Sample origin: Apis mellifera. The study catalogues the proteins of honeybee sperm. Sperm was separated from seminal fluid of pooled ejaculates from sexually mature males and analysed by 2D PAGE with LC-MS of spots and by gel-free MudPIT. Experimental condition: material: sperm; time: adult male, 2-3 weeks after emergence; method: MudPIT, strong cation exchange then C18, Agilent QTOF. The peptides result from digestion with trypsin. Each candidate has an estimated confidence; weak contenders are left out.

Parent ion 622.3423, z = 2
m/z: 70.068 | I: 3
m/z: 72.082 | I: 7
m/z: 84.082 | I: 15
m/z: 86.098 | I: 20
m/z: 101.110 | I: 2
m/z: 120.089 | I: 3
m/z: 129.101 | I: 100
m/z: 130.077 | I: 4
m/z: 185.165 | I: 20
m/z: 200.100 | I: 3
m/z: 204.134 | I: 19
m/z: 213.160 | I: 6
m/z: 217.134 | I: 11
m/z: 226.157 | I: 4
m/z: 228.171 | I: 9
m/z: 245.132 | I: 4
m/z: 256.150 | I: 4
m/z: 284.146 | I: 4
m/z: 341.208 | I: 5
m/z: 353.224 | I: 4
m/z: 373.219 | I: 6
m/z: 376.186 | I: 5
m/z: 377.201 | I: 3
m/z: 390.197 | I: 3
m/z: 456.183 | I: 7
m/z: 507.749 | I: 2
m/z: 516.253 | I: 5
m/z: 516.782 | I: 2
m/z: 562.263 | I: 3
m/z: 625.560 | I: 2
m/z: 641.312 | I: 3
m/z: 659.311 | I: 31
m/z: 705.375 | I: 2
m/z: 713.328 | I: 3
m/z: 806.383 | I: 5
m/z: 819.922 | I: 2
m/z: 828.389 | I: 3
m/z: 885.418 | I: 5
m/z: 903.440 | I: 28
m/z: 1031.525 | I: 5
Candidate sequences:
1. IVKPFPWGDGK	firm
Modifications: none
Chemical formula: C61H90N14O14
Calculated mass: 1242.6761 Da
Mass error: -4.9 ppm
Cleavages seen: 7 of 10
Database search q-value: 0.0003
Organism: Apis mellifera
Observed mass: 1242.670 Da
Residues whose order the peaks leave open: I1-V2, G8-D9, G10-K11
Assignments:
| m/z | ion |
|---|---|
| 70.068 | P immonium |
| 72.082 | V immonium |
| 84.082 | K-NH3 immonium |
| 86.098 | L/I immonium |
| 101.110 | K immonium |
| 129.101 | y1-H2O+ |
| 185.165 | a2+ |
| 204.134 | y2+ |
| 213.160 | b2+ |
| 217.134 | int(PF-CO) |
| 226.157 | int(KP) |
| 228.171 | int(VK) |
| 245.132 | int(PF) |
| 373.219 | int(KPF) |
| 376.186 | y4+ |
| 456.183 | int(PWGD) |
| 507.749 | y9-NH3++ |
| 562.263 | y5+ |
| 641.312 | y6-H2O+ |
| 659.311 | y6+ |
| 806.383 | y7+ |
| 885.418 | y8-H2O+ |
| 903.440 | y8+ |
| 1031.525 | y9+ |